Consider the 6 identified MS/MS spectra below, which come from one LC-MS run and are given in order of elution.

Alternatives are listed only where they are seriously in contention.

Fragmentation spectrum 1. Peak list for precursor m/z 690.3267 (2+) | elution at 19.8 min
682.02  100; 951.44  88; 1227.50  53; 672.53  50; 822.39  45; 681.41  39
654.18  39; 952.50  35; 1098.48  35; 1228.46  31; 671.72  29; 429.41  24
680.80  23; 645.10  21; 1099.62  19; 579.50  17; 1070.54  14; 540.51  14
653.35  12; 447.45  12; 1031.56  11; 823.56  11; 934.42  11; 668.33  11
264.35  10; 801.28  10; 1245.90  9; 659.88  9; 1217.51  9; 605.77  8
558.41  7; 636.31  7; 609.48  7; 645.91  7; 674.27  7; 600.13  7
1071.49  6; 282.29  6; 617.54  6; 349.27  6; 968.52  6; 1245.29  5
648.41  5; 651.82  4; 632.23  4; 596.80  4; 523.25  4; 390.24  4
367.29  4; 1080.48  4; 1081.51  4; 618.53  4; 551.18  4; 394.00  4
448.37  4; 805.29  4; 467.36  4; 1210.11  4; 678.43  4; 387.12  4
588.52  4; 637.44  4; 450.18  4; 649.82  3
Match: R[Label:13C(6)]GETENEEFEK[Label:13C(6)]
How sure: confident
Elemental formula: C44[13C]12H86N16O24 | Share of listed intensity explained: 49% | Bond coverage: 8 of 10 | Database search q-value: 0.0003 | Neutral mass: 1378.639 Da
Assignments:
282.29 → y2
349.27 → b3
429.41 → y3
450.18 → b4
558.41 → y4
609.48 → y10++
681.41 → precursor-H2O++
801.28 → y6
805.29 → b7-NH3
822.39 → b7
823.56 → b7 isotope
934.42 → b8-NH3
951.44 → b8
952.50 → b8 isotope
1031.56 → y8
1070.54 → a9
1080.48 → b9-H2O
1098.48 → b9
1099.62 → b9 isotope
1217.51 → y10
1227.50 → b10
1228.46 → b10 isotope

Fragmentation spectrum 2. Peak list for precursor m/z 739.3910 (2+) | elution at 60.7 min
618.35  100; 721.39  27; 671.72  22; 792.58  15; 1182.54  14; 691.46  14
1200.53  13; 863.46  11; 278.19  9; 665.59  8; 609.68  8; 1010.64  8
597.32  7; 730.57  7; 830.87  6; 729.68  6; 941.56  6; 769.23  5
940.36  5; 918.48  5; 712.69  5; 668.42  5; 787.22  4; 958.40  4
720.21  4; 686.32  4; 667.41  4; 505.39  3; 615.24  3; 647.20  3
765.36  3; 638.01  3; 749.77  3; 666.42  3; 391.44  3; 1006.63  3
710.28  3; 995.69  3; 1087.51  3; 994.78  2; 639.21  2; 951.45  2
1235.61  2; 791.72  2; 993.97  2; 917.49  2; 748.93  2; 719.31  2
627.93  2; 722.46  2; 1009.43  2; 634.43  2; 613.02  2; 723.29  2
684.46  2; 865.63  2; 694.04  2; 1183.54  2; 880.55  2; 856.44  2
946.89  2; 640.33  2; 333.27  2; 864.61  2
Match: ELPQFATGENLPR[Label:13C(6)]
How sure: confident
Elemental formula: C59[13C]6H102N18O21 | Share of listed intensity explained: 56% | Bond coverage: 9 of 12 | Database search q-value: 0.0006 | Neutral mass: 1476.767 Da
Assignments:
278.19 → y2
391.44 → y3
505.39 → y4
597.32 → b5-H2O
615.24 → b5
618.35 → y11++
634.43 → y5
668.42 → b6-H2O
686.32 → b6
691.46 → y6
730.57 → precursor-H2O++
787.22 → b7
792.58 → y7
863.46 → y8
864.61 → y8 isotope
1010.64 → y9
1087.51 → b10
1182.54 → b11-H2O
1200.53 → b11
1235.61 → y11

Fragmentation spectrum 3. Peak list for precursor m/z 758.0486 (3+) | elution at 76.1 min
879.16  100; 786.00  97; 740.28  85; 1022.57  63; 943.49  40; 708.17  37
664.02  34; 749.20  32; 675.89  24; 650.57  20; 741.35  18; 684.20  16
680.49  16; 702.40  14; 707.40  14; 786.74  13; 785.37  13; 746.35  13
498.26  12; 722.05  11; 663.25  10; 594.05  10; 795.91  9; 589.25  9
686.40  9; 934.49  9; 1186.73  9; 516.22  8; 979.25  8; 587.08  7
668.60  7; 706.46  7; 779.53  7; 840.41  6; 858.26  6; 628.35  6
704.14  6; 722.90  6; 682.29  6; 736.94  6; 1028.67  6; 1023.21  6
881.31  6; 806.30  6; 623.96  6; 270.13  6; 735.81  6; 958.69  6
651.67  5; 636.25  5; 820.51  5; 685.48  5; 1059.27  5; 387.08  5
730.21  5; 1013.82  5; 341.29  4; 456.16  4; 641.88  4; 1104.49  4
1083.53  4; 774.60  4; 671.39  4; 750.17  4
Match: IDSAEWGVDLPSVEAQLGSHR[Label:13C(6)]
How sure: probable
Elemental formula: C92[13C]6H152N28O34 | Share of listed intensity explained: 50% | Bond coverage: 10 of 20 | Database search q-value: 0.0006 | Neutral mass: 2271.124 Da
Assignments:
498.26 → b5-H2O
516.22 → b5
594.05 → y11++
650.57 → y12++
684.20 → b6-H2O
686.40 → y6-NH3
702.40 → b6
708.17 → y13++
774.60 → y7
785.37 → b15++
786.00 → y15++
858.26 → b8
879.16 → y16++
934.49 → b18++ or y17-H2O++
943.49 → y17++
979.25 → y18++
1022.57 → y19++
1186.73 → y11

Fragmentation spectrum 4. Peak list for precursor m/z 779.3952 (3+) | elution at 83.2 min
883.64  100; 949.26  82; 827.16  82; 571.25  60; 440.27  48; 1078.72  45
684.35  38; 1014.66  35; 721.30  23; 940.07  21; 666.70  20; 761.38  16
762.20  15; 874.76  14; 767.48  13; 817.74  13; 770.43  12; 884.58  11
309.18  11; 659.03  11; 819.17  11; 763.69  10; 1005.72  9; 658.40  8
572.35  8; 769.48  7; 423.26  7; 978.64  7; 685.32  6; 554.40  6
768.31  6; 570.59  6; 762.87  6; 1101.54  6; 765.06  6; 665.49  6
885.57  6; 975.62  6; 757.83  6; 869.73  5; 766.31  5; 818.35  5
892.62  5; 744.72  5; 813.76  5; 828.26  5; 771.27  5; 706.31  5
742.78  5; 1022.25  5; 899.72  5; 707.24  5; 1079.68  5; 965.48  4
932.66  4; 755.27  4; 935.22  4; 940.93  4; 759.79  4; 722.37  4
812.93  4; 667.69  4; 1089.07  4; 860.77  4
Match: IPIHNEDITYDELVLMMQR[Label:13C(6)]
How sure: confident
Elemental formula: C96[13C]6H164N26O32S2 | Share of listed intensity explained: 63% | Bond coverage: 6 of 18 | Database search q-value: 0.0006 | Neutral mass: 2335.164 Da
Assignments:
309.18 → y2
440.27 → y3
571.25 → y4
572.35 → y4 isotope
684.35 → y5
685.32 → y5 isotope
721.30 → b12++
827.16 → b14++
874.76 → b15-H2O++ or b15-NH3++
883.64 → b15++
940.07 → b16-H2O++
949.26 → b16++
1005.72 → b17-H2O++
1014.66 → b17++
1078.72 → b18++

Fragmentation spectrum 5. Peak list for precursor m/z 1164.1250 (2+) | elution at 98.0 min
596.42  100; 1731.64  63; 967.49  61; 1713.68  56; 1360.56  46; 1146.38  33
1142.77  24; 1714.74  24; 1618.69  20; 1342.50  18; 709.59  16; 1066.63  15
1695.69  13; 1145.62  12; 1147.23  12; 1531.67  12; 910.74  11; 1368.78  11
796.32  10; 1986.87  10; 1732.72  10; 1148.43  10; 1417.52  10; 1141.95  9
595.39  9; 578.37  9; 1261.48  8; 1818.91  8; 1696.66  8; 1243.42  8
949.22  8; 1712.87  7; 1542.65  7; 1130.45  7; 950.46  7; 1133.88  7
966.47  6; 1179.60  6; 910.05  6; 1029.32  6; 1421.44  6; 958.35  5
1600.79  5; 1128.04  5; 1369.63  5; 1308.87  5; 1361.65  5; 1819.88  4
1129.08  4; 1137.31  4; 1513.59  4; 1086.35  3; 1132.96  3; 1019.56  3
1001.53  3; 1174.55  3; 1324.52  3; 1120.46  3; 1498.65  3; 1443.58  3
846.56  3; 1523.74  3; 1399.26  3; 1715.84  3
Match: VLTSVDQYLELVGNSLPGTTSK[Label:13C(6)]
How sure: confident
Elemental formula: C96[13C]6H169N25O36 | Share of listed intensity explained: 65% | Bond coverage: 10 of 21 | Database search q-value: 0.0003 | Neutral mass: 2326.235 Da
Assignments:
596.42 → y6
709.59 → y7
796.32 → y8
967.49 → y10
1001.53 → b9-H2O
1019.56 → b9
1066.63 → y11
1120.46 → a10
1130.45 → b10-H2O
1179.60 → y12
1243.42 → b11-H2O
1261.48 → b11
1342.50 → b12-H2O
1360.56 → b12
1361.65 → b12 isotope
1417.52 → b13
1513.59 → b14-H2O
1531.67 → b14
1600.79 → b15-H2O
1618.69 → b15
1695.69 → y16-NH3
1696.66 → y16-NH3 isotope
1712.87 → y16
1713.68 → b16-H2O
1731.64 → b16
1732.72 → b16 isotope
1986.87 → b19

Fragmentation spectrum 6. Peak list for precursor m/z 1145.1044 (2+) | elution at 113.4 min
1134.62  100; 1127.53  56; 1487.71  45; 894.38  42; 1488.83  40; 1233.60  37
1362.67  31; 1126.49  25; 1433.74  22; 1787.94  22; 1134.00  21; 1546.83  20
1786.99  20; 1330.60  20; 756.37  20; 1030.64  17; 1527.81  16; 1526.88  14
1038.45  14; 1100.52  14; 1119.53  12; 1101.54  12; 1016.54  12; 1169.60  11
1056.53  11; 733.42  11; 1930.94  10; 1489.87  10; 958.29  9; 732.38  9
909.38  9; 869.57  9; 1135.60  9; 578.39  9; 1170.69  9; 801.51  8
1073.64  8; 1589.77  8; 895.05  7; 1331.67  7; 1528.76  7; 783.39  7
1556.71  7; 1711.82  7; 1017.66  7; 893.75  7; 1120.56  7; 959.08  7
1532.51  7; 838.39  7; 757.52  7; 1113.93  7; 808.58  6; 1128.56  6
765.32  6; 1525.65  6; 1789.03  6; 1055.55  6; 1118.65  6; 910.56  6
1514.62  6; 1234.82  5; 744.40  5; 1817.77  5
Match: ETLAQTVLAEVPTQMVSYFR[Label:13C(6)]
How sure: probable
Elemental formula: C96[13C]6H163N25O32S | Share of listed intensity explained: 29% | Bond coverage: 7 of 19 | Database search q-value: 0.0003 | Neutral mass: 2288.194 Da
Assignments:
578.39 → y4
808.58 → y6
838.39 → b8-H2O
909.38 → b9-H2O
1056.53 → b10
1134.62 → y9
1135.60 → y9 isotope
1233.60 → y10
1362.67 → y11
1433.74 → y12
1546.83 → y13
1711.82 → b16

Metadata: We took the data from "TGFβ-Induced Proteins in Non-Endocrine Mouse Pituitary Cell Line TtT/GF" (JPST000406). Organism: Mus musculus. TtT/GF cells SILAC-labelled (light Arg/Lys vs 13C6 Arg/Lys); vehicle (light) mixed with TGFβ or SB431542 (heavy) samples; proteins fractionated into about 24 fractions; LC-MS/MS on LTQ Orbitrap. Sample conditions: strain: TtT/GF; material: cultured cells; silac mix: vehicle (light) and SB431542 TGFβ receptor I inhibitor (heavy); fraction: fraction 3. Digestion was done with trypsin. Acquisition instrument: LTQ Orbitrap. Low-resolution MS/MS; allow 0.5 m/z on fragment masses.